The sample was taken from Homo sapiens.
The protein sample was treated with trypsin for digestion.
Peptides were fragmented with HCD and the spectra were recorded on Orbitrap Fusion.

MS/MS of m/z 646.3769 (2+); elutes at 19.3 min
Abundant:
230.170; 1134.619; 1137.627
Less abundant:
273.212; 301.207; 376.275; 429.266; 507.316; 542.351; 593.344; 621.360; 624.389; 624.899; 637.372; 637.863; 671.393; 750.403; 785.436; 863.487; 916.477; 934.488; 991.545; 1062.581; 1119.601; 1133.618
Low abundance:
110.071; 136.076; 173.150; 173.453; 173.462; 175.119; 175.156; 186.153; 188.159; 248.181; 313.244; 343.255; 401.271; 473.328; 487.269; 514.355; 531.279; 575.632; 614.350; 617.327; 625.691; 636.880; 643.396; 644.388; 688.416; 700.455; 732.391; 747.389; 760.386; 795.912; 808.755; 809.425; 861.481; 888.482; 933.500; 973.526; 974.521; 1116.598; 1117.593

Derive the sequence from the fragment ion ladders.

A neutral mass of 1290.739 Da follows from the precursor at m/z 646.3769 with charge 2+.

Take water plus a proton (19.018) as the start and read the y series from the C-terminus:
y1 376.275: +357.257 = K(+229.16)
y2 507.316: +131.041 = M
y3 621.360: +114.044 = N
y4 750.403: +129.043 = E
y5 863.487: +113.084 = L/I
y6 991.545: +128.058 = Q
Final y -> MH+: 300.20 = A with the terminal +229.16

With a proton (1.007) as the starting point, the b ladder from the N-terminus reads:
b1 301.207: +300.200 = A with the terminal +229.16
b2 429.266: +128.059 = Q
b3 542.351: +113.085 = L/I
b4 671.393: +129.042 = E
b5 785.436: +114.043 = N
b6 916.477: +131.041 = M
What remains between the final b ion and the whole peptide (MH+, less water)? 357.26 = K(+229.16)

Answer: the peptide is [TMT6plex]-AQLENMK[TMT6plex], with calculated mass 1290.737 Da. Telling L from I takes more than these masses.

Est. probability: 0.99
Ion assignments: [(376.275, "y1"), (507.316, "y2"), (621.360, "y3"), (750.403, "y4"), (863.487, "y5"), (991.545, "y6"), (301.207, "b1"), (429.266, "b2"), (542.351, "b3"), (671.393, "b4"), (785.436, "b5"), (916.477, "b6"), (732.391, "y4-H2O"), (973.526, "y6-H2O"), (974.521, "y6-NH3"), (487.269, "y6-H2O^2"), (273.212, "a1"), (401.271, "a2"), (514.355, "a3"), (643.396, "a4"), (888.482, "a6"), (637.372, "precursor-H2O^2"), (637.863, "precursor-NH3^2"), (230.170, "cleaved tag")]